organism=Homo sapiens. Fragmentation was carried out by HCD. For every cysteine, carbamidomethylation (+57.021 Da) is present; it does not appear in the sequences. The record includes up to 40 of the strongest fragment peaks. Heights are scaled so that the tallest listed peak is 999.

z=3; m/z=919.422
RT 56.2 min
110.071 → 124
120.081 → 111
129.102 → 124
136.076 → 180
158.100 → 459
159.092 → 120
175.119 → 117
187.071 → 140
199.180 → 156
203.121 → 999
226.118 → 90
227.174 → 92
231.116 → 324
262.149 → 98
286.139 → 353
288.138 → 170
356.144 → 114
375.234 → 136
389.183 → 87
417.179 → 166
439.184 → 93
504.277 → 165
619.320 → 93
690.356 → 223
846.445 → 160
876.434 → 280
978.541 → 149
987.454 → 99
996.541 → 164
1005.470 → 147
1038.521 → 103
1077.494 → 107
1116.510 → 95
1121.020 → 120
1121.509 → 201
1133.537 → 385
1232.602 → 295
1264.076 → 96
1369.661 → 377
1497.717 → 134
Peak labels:
110.07,imm. H
136.08,imm. Y
159.09,imm. W
175.12,y1
187.07,int(GE)
203.12,a2
231.12,b2
262.15,y2
286.14,int(VGE)
288.14,b3
375.23,y3
389.18,a4
417.18,b4
504.28,y4
690.36,y5
876.43,y6
1005.47,y7
1077.49,y16++
1116.51,y8-NH3
1133.54,y8
1232.60,y9
1369.66,y10
1497.72,y11
Peptide call: MVGEVSYGSWYQHVQEWWELSR
Confidence: 99%
Elemental formula: C127H174N32O36S
Theoretical neutral mass: 2755.2489 Da
Share of listed intensity explained: 68%
Protein: Sulfotransferase 1A1 (SULT1A1, P50225)
Species: Homo sapiens